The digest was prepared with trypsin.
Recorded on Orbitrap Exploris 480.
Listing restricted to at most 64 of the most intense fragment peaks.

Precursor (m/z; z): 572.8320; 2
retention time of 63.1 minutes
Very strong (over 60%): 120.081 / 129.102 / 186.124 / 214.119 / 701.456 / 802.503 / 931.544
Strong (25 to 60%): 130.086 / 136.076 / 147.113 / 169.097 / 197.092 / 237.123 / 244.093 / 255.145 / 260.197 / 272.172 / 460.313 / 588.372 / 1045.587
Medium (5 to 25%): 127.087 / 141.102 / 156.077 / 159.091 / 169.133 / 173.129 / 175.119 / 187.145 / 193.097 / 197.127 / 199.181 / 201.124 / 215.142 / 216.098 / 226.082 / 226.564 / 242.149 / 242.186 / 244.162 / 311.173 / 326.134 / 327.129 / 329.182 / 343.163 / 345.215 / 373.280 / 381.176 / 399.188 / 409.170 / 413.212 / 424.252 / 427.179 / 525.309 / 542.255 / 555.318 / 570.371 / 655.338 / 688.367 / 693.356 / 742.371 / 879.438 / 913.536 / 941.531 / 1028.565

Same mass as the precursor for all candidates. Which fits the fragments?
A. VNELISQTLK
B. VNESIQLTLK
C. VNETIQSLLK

Answer: C
Compare the matched b and y ions: 8 for A, 7 for B and 11 for C.

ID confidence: 0.99
Fragment matches: 129.102 (y1-18) | 130.086 (y1-17) | 147.113 (y1) | 173.129 (int SL-28) | 186.124 (a2) | 197.092 (b2-17) | 201.124 (int SL) | 214.119 (b2) | 216.098 (int QS) | 226.082 (int NE-18) | 242.149 (int IQ) | 242.186 (y2-18) | 244.093 (int NE) | 260.197 (y2) | 311.173 (int IQS-18) | 326.134 (b3-17) | 329.182 (int IQS) | 343.163 (b3) | 373.280 (y3) | 427.179 (b4-17) | 460.313 (y4) | 588.372 (y5) | 701.456 (y6) | 802.503 (y7) | 913.536 (y8-18) | 931.544 (y8) | 1028.565 (y9-17) | 1045.587 (y9)